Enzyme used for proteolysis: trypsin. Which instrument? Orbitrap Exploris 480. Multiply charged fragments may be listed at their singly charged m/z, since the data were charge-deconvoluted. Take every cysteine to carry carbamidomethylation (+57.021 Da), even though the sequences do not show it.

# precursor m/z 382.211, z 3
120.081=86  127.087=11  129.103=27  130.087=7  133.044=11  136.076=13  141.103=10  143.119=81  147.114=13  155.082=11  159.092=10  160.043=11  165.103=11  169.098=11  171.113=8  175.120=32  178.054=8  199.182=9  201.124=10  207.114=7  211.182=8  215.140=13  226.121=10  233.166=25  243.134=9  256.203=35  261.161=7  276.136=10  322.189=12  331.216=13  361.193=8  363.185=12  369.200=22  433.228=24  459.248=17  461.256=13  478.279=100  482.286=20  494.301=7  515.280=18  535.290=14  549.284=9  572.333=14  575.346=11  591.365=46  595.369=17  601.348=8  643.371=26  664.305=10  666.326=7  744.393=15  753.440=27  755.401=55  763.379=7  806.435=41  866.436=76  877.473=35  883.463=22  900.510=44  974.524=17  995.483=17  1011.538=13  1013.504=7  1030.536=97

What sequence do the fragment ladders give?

The precursor at m/z 382.211 with charge 3+ has a neutral mass of 1143.611 Da.

Beginning at water plus a proton (19.018), read the y ions from the C-terminus:
y1 175.120: +156.102 = R
y2 322.189: +147.069 = F
y3 459.248: +137.059 = H
y4 572.333: +113.085 = L/I
y5 643.371: +71.038 = A
y6 806.435: +163.064 = Y
y7 877.473: +71.038 = A
y8 974.524: +97.051 = P
Taking the last y ion from MH+ leaves 170.09 = a gap that may be A + V, or G + L/I (this step gives no order)

The steps fix [170.09]PAYALHFR, where a mass stands for residues that they leave open. Each L may be isoleucine.

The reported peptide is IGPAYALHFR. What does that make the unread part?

The gap of 170.09 is IG, calculated 170.106.
Calculated mass 1143.619 Da; observed 1143.611 Da.

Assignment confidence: 90%
Fragment assignments: 120.081 = immonium F, 136.076 = immonium Y, 143.119 = a2, 171.113 = b2, 175.120 = y1, 226.121 = internal GPA, 322.189 = y2, 459.248 = y3, 572.333 = y4, 643.371 = y5, 806.435 = y6, 877.473 = y7, 974.524 = y8